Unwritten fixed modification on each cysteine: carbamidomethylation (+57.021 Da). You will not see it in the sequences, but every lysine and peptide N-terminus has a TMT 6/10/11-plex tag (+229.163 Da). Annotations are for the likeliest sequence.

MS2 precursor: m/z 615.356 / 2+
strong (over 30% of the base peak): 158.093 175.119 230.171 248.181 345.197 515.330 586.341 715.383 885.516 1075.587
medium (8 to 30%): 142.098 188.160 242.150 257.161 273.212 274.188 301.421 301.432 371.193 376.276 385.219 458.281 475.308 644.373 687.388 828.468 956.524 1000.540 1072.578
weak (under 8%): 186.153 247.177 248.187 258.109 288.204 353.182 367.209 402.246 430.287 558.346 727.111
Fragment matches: 715.383 b4; 175.119 y1; 345.197 b1; 230.171 intact tag; 885.516 y7; 586.341 b3; 158.093 y1-NH3; 515.330 y4; 458.281 b2; 828.468 b5; 371.193 int LQE; 242.150 int LQ; 687.388 a4; 257.161 y2-NH3; 274.188 y2; 956.524 b6; 644.373 y5; 385.219 y3-NH3; 402.246 y3; 558.346 a3; 258.109 int QE; 430.287 a2; 353.182 int LQE-H2O
Sequence: DLQELQVR
Certainty: very strong, 99%
Mods: only the fixed ones
Matched intensity: 69%
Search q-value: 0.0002
From protein: Nesprin-1 (Syne1, Q6ZWR6)
Protein positions: 3532-3539
Taxon: Mus musculus
Precursor neutral mass: 1228.697 Da
Order not shown by the fragments: none

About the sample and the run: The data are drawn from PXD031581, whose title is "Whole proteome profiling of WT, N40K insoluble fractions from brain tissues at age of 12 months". Organism(s): Mus musculus. Sample details: run type: fraction series; material: hippocampus; time: 12 months of age; extract: RIPA-insoluble fraction (8 M urea, 2% SDS); tmt mix: wild type and N40K transgenic; fraction: 35. The protease used was trypsin. Spectra were recorded on Q Exactive HF using HCD fragmentation.